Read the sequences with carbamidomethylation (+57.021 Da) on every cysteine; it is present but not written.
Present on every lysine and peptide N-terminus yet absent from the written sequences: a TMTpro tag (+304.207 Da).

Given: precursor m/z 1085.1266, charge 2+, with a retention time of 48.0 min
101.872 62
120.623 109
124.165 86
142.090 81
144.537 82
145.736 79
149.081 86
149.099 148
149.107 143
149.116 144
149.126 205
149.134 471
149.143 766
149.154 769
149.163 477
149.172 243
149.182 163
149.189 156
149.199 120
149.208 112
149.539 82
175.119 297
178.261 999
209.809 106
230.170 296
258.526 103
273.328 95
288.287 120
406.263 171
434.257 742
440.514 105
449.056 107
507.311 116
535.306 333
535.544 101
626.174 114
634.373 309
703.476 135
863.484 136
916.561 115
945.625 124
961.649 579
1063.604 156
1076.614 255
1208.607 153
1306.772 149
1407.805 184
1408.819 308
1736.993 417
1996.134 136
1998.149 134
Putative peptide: ETVQTTEDQILKR
Match probability: 99%
PTMs: only the fixed ones | Formula: C81[13C]14H163N21[15N]4O31 | Precursor error: +4.1 ppm | Matched intensity: 33% | Backbone bonds with an ion: 7 of 12 | Measured neutral mass: 2168.239 Da | Order not shown by the fragments: T6-D8, Q9-K12
Fragment annotation: {"y1": 175.119, "y5": 961.649, "y8": 1306.772, "y9": 1407.805, "b1": 434.257, "b2": 535.306, "b3": 634.373, "b5": 863.484, "b8": 1208.607, "y3-NH3": 703.476, "a1": 406.263, "a2": 507.311, "precursor-NH3 2+": 1076.614, "y9 iso1": 1408.819}

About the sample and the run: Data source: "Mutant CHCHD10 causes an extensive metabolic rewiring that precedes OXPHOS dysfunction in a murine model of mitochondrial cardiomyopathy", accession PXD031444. Sample: Mus musculus. Proteins were proteolysed with trypsin. Fragmentation: HCD; instrument: Orbitrap Fusion Lumos.